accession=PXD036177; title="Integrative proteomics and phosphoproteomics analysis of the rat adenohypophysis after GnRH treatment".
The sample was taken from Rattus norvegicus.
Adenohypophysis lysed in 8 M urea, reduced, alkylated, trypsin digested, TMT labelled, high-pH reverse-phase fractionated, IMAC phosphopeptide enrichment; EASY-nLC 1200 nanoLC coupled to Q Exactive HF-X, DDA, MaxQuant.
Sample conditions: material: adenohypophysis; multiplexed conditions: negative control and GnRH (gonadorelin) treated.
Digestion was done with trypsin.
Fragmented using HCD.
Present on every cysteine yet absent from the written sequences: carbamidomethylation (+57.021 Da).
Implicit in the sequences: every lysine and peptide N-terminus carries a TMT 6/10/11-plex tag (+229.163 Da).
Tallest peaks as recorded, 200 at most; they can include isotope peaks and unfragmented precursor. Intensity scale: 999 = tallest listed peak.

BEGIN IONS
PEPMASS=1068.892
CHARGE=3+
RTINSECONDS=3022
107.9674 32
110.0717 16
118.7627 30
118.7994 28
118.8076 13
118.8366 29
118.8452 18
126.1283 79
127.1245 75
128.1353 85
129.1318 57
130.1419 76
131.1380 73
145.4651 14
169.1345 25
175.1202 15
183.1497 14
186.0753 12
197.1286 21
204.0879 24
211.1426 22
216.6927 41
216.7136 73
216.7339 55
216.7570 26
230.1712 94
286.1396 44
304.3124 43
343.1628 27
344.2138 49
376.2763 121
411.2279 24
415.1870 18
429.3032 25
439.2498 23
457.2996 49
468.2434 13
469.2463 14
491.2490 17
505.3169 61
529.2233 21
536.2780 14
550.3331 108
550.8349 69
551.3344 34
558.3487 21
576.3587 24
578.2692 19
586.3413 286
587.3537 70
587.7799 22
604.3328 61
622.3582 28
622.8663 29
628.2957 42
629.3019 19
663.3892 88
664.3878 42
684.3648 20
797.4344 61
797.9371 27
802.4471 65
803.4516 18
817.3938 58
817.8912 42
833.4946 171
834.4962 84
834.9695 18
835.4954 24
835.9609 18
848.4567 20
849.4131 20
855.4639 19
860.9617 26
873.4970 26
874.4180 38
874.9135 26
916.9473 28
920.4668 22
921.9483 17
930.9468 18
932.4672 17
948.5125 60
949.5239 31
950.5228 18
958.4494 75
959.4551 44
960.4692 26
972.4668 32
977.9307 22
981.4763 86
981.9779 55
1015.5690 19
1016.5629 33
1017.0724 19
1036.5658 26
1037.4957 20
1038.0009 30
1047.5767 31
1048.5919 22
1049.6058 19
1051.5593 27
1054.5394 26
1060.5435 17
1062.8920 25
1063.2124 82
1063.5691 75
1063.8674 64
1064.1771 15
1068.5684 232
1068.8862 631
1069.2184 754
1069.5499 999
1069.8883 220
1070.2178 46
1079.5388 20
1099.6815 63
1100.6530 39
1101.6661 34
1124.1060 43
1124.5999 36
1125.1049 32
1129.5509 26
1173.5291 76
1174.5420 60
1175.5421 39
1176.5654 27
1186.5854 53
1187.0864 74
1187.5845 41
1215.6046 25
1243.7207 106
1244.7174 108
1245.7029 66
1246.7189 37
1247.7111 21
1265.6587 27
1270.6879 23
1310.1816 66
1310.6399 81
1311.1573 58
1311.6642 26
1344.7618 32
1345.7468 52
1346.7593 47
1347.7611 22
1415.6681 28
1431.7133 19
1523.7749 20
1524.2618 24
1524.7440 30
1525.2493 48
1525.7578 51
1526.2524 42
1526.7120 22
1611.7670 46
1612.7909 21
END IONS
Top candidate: none found
Observed mass: 3203.654 Da